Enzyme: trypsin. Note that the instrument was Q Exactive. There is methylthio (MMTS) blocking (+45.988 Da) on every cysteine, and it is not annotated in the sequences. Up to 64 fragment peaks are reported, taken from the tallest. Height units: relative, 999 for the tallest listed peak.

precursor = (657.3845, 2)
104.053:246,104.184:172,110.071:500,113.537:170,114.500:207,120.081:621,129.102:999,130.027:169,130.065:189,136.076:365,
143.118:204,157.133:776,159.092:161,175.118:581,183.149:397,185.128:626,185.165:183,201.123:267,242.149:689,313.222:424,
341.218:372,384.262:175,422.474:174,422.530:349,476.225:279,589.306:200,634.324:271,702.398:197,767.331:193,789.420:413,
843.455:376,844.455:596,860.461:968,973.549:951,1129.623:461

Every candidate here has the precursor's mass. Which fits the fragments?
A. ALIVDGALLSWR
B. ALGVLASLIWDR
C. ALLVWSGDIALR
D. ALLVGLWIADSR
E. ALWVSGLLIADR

Candidate B, ALGVLASLIWDR.

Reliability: confident, 99%
Assigned peaks: {"157.133": "a2", "159.092": "immonium W", "175.118": "y1", "185.128": "b2", "201.123": "int SL", "242.149": "b3", "313.222": "a4", "341.218": "b4", "476.225": "y3", "589.306": "y4", "702.398": "y5", "789.420": "y6", "860.461": "y7", "973.549": "y8", "1129.623": "y10"}